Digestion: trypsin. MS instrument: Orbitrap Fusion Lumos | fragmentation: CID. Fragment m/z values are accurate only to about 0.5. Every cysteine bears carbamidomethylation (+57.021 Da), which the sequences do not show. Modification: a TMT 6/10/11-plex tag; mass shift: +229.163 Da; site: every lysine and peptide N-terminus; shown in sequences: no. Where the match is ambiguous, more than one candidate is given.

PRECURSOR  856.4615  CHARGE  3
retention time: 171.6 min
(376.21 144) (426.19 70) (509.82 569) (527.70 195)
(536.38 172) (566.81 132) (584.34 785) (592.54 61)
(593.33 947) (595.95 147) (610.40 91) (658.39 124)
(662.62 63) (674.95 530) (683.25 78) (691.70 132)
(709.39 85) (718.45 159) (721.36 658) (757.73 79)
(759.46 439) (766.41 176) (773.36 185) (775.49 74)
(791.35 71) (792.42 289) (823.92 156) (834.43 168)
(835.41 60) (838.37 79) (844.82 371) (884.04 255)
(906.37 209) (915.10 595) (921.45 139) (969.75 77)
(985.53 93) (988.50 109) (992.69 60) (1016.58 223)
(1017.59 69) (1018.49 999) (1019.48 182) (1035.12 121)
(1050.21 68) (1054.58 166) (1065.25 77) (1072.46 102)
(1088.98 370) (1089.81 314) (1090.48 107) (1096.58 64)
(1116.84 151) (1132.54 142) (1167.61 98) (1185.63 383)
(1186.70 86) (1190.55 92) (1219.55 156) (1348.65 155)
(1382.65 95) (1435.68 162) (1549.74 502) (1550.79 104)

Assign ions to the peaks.
376.21: y1; 536.38: y2; 593.33: y3; 721.36: y4; 834.43: y5; 921.45: y6; 1018.49: y7; 509.82: y7^2; 1132.54: y8; 566.81: y8^2; 1219.55: y9; 610.40: y9^2; 1382.65: y10; 691.70: y10^2; 658.39: b4; 759.46: b5; 985.53: b7; 1072.46: b8; 1185.63: b9; 1348.65: b10; 674.95: b10^2; 1435.68: b11; 718.45: b11^2; 1549.74: b12; 775.49: b12^2; 823.92: b13^2; 988.50: b16^2; 1016.58: b17^2; 1096.58: b18^2; 838.37: b6-H2O; 1054.58: b8-H2O; 1167.61: b9-H2O; 584.34: b9-H2O^2; 709.39: b11-H2O^2; 766.41: b12-H2O^2; 915.10: b15-H2O^2; 835.41: y5+i; 1019.48: y7+i; 1186.70: b9+i; 1550.79: b12+i

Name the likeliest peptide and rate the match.
ILAMTPESIYSNPSIQGCK
Certainty: very strong, 99%
Lower-ranked matches: none close

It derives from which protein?
Outer kinetochore KNL1 complex subunit KNL1 (KNL1, Q8NG31), residues 434 to 452.

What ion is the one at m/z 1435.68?
m/z 1435.68, ion b11, the first 11 residues (ILAMTPESIYS), charge 1+.

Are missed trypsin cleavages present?
No site was missed.

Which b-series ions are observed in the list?
b4, b5, b7, b8, b9, b10, b11, b12, b13, b16, b17 and b18.